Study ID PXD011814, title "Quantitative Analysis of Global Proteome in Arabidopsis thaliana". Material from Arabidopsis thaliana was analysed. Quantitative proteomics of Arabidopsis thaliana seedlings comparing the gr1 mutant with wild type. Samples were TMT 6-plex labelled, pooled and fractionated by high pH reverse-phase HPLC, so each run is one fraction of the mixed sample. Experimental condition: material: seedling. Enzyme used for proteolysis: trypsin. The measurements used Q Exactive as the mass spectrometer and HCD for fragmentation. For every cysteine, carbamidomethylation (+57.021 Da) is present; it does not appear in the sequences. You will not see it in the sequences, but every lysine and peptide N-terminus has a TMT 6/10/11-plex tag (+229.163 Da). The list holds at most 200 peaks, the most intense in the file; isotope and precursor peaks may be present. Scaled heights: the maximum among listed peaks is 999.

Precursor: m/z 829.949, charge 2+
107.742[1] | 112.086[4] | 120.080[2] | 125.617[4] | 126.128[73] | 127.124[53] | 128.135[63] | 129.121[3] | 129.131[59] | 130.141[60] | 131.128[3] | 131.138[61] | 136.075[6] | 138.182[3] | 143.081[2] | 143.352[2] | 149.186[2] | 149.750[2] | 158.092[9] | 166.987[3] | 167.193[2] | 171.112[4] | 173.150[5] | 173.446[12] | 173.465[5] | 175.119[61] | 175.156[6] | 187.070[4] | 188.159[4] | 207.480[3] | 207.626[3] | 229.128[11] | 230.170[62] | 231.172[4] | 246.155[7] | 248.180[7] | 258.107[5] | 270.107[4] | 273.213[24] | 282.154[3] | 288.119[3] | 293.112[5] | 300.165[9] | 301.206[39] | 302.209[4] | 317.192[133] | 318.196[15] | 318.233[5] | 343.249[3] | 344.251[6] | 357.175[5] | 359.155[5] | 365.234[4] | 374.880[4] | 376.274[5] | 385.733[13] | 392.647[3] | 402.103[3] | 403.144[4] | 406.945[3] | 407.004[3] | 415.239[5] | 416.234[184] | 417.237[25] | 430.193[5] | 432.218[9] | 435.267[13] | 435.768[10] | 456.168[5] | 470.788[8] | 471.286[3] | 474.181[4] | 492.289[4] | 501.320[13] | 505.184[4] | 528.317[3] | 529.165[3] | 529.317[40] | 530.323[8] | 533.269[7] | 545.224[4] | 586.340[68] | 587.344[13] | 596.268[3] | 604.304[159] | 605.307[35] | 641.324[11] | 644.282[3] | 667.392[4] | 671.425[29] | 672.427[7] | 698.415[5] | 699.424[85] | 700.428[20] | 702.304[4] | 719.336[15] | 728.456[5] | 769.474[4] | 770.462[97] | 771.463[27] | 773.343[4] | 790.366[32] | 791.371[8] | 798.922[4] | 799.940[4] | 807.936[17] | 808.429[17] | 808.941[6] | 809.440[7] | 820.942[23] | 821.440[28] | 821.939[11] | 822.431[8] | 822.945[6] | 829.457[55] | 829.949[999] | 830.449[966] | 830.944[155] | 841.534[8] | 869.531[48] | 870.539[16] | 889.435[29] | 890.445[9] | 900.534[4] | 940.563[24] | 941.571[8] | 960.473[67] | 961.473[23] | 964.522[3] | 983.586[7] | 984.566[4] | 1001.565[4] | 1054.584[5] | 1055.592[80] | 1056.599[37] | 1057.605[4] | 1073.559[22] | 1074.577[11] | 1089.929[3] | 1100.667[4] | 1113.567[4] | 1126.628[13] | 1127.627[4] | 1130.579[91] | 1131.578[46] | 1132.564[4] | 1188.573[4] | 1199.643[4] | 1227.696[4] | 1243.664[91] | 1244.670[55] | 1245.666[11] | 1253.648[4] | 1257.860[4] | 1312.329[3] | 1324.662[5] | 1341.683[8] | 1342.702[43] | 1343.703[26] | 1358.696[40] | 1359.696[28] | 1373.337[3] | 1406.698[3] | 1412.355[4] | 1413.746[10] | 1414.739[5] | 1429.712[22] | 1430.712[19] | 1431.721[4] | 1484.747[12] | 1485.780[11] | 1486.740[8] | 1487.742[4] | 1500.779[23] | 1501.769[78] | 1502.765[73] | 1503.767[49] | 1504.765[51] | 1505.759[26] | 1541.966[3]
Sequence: ADIGIAVADATDAAR (high, 99%)
Theoretical neutral mass: 1657.8838 Da | Matched intensity: 85% | Cleavages seen: 14 of 14 | Neutral mass: 1657.883 Da | Residues the ladder does not order: none
Assigned peaks: 175.12: y1 | 246.16: y2 | 317.19: y3 | 432.22: y4 | 533.27: y5 | 604.30: y6 | 719.34: y7 | 790.37: y8 | 889.44: y9 | 960.47: y10 | 1073.56: y11 | 1130.58: y12 | 1243.66: y13 | 1358.70: y14 | 301.21: b1 | 416.23: b2 | 529.32: b3 | 586.34: b4 | 699.42: b5 | 770.46: b6 | 869.53: b7 | 940.56: b8 | 1055.59: b9 | 1126.63: b10 | 1342.70: b12 | 1413.75: b13 | 158.09: y1-NH3 | 229.13: y2-NH3 | 300.17: y3-NH3 | 702.30: y7-NH3 | 773.34: y8-NH3 | 273.21: a1 | 501.32: a3 | 671.43: a5 | 841.53: a7 | 820.94: precursor-H2O++ | 821.44: precursor-NH3++ | 829.95: precursor++ | 143.08: int AA | 171.11: int IG | 187.07: int AD | 258.11: int ADA | 270.11: int DAT-H2O | 288.12: int DAT | 357.18: int AVAD | 359.16: int ADAT | 403.14: int DATD | 112.09: imm R-NH3 | 230.17: tag ion | 126.13: tag reporter | 127.12: tag reporter | 128.14: tag reporter | 129.13: tag reporter | 130.14: tag reporter | 131.14: tag reporter | 231.17: tag ion M+1 | 302.21: b1 M+1 | 318.20: y3 M+1 | 417.24: b2 M+1 | 530.32: b3 M+1 | 587.34: b4 M+1 | 605.31: y6 M+1 | 672.43: a5 M+1 | 700.43: b5 M+1 | 771.46: b6 M+1 | 791.37: y8 M+1 | 821.94: precursor-NH3++ M+1 | 830.45: precursor++ M+1 | 830.94: precursor++ M+2 | 870.54: b7 M+1 | 890.45: y9 M+1 | 941.57: b8 M+1 | 961.47: y10 M+1 | 1056.60: b9 M+1 | 1057.61: b9 M+2 | 1127.63: b10 M+1 | 1131.58: y12 M+1 | 1244.67: y13 M+1 | 1245.67: y13 M+2 | 1343.70: b12 M+1 | 1359.70: y14 M+1 | 1414.74: b13 M+1